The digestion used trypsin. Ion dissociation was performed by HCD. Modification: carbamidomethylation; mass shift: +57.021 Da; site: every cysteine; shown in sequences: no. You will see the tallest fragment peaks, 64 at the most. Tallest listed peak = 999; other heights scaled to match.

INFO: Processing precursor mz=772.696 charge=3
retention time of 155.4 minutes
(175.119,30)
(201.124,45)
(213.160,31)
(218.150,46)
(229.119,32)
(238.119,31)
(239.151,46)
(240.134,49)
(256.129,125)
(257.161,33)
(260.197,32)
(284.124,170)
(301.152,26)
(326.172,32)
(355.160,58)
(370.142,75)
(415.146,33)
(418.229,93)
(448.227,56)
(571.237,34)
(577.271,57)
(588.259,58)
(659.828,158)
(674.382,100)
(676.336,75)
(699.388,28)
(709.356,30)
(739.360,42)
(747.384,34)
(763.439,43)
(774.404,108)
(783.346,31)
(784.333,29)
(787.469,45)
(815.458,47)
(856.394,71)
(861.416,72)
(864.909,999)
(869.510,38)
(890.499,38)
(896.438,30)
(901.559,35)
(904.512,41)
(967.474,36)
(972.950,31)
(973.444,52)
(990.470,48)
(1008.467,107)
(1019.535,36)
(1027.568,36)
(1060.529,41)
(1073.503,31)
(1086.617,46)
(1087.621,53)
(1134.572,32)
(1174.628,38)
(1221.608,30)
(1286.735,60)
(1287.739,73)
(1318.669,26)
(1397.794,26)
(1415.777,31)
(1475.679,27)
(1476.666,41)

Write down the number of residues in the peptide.
19 residues in total.

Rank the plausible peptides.
(carb)-KEATDPRPCEVENAVESWR (99%)

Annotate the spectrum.
175.119 = y1 +R | 448.227 = y3 +SW | 577.271 = y4 +E | 676.336 = y5 +V | 747.384 = y6 +A | 861.416 = y7 +N | 990.470 = y8 +E | 1475.679 = y12 | 864.909 = y14(2+) +PR | 972.950 = y16(2+) +TD | 1008.467 = y17(2+) +A | 301.152 = b2 +(carb)-KE | 588.259 = b5 +ATD | 973.444 = y8-NH3 | 856.394 = y14-NH3(2+) | 284.124 = b2-NH3 | 355.160 = b3-NH3 | 571.237 = b5-NH3 | 201.124 = internal EV-CO | 229.119 = internal EV | 739.360 = internal PRPCEV

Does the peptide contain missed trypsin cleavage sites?
Missed sites: 1, after K1.

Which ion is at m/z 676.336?
The peak at m/z 676.336 comes from y5, that is, the last 5 residues (VESWR), charge 1+.

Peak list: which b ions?
b2 and b5.

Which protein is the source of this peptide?
F-actin-capping protein subunit alpha-2 (CAPZA2, P47755), residues 103 to 121.